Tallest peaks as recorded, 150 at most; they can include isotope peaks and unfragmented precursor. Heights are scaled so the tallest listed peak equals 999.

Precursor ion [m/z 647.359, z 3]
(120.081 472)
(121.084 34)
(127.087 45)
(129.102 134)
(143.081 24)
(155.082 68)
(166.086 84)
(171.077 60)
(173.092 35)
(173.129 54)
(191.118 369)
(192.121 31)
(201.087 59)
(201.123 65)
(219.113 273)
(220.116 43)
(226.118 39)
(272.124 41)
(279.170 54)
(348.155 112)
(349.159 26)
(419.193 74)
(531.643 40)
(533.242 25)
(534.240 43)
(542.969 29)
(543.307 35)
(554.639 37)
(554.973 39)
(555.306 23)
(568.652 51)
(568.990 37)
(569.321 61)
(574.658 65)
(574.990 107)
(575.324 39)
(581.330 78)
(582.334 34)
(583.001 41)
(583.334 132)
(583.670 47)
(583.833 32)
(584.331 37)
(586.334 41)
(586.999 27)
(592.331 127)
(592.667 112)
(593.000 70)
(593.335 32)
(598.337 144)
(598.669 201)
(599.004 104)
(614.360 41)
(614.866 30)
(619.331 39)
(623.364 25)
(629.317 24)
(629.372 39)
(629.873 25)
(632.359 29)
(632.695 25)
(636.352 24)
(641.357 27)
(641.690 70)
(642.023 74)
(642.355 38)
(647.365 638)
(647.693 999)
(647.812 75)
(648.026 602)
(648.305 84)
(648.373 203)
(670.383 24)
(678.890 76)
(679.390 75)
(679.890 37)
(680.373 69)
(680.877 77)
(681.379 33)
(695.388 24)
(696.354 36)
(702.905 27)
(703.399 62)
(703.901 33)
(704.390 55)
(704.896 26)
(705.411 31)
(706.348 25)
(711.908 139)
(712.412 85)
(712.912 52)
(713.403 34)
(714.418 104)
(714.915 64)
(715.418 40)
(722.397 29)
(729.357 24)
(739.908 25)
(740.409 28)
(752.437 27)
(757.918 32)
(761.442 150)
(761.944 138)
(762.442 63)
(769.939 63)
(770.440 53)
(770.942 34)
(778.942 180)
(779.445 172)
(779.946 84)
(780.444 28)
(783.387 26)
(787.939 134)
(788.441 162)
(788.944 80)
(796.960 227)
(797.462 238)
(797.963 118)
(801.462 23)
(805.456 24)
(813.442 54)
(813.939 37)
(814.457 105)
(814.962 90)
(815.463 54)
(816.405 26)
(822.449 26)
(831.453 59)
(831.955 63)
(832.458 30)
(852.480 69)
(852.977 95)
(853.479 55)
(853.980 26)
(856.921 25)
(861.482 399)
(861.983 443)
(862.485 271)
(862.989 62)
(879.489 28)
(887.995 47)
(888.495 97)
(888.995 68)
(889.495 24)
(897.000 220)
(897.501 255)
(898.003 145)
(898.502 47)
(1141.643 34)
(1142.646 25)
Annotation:
Imm-F	120.081
Imm-F iso1	121.084
y1+	166.086
internal AE-CO	173.092
internal SL-CO	173.129
a2+	191.118
a2+ iso1	192.121
internal AE	201.087
internal SL	201.123
b2+	219.113
b2+ iso1	220.116
internal AEA	272.124
y2+	279.170
b3+	348.155
b3+ iso1	349.159
b4+	419.193
y14+++	531.643
y15+++	574.658
y15+++ iso1	574.990
y15+++ iso2	575.324
y5+	581.330
y5+ iso1	582.334
y16+++	598.337
y16+++ iso1	598.669
y16+++ iso2	599.004
p-H2O+++	641.357
p-NH3+++	641.690
p-NH3+++ iso1	642.023
p-NH3+++ iso2	642.355
b12++	680.373
b12++ iso1	680.877
b12++ iso2	681.379
y6+	696.354
y12-H2O++	702.905
y12-NH3++	703.399
y12-NH3++ iso1	703.901
y12++	711.908
y12++ iso1	712.412
y12++ iso2	712.912
y13-H2O++	752.437
y13++	761.442
y13++ iso1	761.944
y13++ iso2	762.442
b14++	787.939
y14-NH3++	788.441
y14-NH3++ iso1	788.944
y14++	796.960
y14++ iso1	797.462
y14++ iso2	797.963
b15-H2O++	822.449
b15++	831.453
b15++ iso1	831.955
b15++ iso2	832.458
y15-H2O++	852.480
y15-H2O++ iso1	852.977
y15-H2O++ iso2	853.479
y15-H2O++ iso3	853.980
y15++	861.482
y15++ iso1	861.983
y15++ iso2	862.485
y15++ iso3	862.989
b16-NH3++	879.489
b16++	887.995
b16++ iso1	888.495
b16++ iso2	888.995
b16++ iso3	889.495
y16++	897.000
y16++ iso1	897.501
y16++ iso2	898.003
y16++ iso3	898.502
Peptide: FAEAVQKSRKVDSKSLF [very high]
PTMs: none
Chemical formula: C87H142N24O26
Theoretical neutral mass: 1939.0527 Da
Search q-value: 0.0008
Organism: Homo sapiens
Precursor neutral mass: 1939.055 Da

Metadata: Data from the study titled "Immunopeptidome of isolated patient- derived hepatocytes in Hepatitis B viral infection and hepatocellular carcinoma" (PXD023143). Species sampled: Homo sapiens. Digestion: none; peptides measured without protease treatment. Acquired on Orbitrap Fusion Lumos with HCD.